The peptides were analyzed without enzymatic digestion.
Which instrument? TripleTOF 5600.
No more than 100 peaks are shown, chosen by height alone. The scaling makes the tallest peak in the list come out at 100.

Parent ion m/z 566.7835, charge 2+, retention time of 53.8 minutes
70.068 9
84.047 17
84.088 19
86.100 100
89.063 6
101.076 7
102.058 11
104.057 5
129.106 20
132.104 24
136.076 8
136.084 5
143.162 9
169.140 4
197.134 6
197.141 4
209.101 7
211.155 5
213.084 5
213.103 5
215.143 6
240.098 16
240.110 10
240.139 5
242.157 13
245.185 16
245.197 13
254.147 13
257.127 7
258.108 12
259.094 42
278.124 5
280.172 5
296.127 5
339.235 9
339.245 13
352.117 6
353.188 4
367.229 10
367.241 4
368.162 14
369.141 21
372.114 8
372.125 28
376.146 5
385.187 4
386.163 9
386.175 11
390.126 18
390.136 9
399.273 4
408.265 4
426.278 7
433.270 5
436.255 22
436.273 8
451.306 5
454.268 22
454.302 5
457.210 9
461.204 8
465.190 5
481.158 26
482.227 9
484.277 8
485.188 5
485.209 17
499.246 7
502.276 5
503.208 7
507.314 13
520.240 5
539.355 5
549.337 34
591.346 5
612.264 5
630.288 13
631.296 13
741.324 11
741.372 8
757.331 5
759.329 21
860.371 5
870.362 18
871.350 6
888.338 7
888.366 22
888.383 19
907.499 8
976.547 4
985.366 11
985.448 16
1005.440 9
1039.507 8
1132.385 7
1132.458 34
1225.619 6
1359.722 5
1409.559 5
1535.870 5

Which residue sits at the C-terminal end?
Leucine or isoleucine, L/I.

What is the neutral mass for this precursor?
1131.552 Da, calculated as (m/z − 1.00728) × 2.

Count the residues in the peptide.
9 amino acid residues.

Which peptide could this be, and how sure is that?
EEMLQQELL
Estimated probability: 99%

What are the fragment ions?
mz,ion
132.104,y1
245.185,y2
259.094,b2
372.125,b3-H2O
390.136,b3
484.277,y4-H2O
485.209,b4-H2O
503.208,b4
741.324,b6-H2O
759.329,b6
870.362,b7-H2O
871.350,b7-NH3
888.383,b7